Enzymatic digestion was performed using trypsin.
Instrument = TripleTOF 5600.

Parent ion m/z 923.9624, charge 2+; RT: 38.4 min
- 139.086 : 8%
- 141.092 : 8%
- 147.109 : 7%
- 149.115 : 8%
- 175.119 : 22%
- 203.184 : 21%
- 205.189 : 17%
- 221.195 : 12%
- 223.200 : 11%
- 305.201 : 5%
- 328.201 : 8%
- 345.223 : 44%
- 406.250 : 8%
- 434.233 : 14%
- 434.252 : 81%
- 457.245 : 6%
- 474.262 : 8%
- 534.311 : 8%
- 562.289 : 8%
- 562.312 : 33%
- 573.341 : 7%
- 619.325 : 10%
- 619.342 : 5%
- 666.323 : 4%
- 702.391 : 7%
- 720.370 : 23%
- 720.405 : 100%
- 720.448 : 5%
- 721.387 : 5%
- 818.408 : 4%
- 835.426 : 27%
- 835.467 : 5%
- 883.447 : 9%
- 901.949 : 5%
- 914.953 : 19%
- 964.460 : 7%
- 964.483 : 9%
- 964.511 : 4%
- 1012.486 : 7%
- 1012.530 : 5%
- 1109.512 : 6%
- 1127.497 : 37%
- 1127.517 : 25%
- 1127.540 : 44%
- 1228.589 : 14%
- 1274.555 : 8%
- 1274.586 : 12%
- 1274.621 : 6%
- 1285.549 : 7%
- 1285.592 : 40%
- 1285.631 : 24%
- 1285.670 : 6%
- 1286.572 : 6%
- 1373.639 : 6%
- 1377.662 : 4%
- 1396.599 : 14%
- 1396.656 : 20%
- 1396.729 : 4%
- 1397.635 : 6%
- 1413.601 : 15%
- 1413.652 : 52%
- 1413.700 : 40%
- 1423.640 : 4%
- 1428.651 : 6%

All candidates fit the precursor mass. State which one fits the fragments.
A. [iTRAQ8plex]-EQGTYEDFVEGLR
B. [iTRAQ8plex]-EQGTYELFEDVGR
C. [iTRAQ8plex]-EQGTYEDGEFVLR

Choice A, [iTRAQ8plex]-EQGTYEDFVEGLR. b and y ion matches: 20 for A, 13 for B and 15 for C.

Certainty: very strong, 99%
Assigned peaks: 175.119 (y1), 328.201 (y3-NH3), 345.223 (y3), 434.252 (b1), 457.245 (y4-NH3), 474.262 (y4), 534.311 (a2), 562.312 (b2), 573.341 (y5), 619.342 (b3), 702.391 (y6-H2O), 720.370 (b4), 720.405 (y6), 818.408 (y7-NH3), 835.426 (y7), 883.447 (b5), 914.953 (parent-H2O++), 964.483 (y8), 1012.486 (b6), 1109.512 (b7-H2O), 1127.517 (b7), 1127.540 (y9), 1228.589 (y10), 1274.586 (b8), 1285.592 (y11), 1373.639 (b9), 1396.656 (y12-NH3), 1413.652 (y12)